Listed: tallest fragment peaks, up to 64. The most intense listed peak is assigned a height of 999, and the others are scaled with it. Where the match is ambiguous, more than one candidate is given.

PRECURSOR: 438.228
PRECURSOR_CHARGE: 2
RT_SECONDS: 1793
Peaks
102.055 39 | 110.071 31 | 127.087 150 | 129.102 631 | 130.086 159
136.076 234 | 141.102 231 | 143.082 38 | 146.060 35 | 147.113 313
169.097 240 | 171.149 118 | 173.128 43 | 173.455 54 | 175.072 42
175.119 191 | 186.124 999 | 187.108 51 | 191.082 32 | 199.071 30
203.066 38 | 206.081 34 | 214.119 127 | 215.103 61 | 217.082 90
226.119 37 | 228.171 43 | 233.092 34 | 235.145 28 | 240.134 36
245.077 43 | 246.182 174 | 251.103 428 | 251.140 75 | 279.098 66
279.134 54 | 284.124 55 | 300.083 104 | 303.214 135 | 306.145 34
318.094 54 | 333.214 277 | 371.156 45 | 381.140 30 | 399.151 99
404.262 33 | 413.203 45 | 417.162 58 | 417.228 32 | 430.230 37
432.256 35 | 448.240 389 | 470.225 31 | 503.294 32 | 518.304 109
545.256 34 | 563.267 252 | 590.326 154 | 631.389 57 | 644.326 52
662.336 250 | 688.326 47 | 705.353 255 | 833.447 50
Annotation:
* 147.113 = y1
* 246.182 = y2
* 333.214 = y3
* 448.240 = y4
* 563.267 = y5
* 662.336 = y6
* 214.119 = b2
* 129.102 = y1-H2O
* 130.086 = y1-NH3
* 228.171 = y2-H2O
* 430.230 = y4-H2O
* 545.256 = y5-H2O
* 644.326 = y6-H2O
* 186.124 = a2
* 300.083 = DN(+0.98)S-H2O internal
* 318.094 = DN(+0.98)S internal
* 417.162 = VDN(+0.98)S internal
Assignment: NVVDN(+0.98)SVK
Assignment confidence: near certain, 99%
PTMs: deamidation on N5; Theoretical neutral mass: 874.4396 Da; Backbone bonds with an ion: 6 of 7; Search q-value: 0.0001; Source protein: Glutamyl-tRNA(Gln) amidotransferase subunit A (gatA, Q8R679); Residues: 281-288; Neutral mass: 874.441 Da

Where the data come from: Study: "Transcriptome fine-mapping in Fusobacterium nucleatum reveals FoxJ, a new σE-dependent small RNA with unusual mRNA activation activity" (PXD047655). Taxonomy: Fusobacterium nucleatum subsp. nucleatum ATCC 23726. The sample: strain: ATCC 23726; material: cells; genome: NZ_CP028109.1. Proteins were subjected to digestion with trypsin. Fragmentation by HCD; spectra measured on Orbitrap Fusion.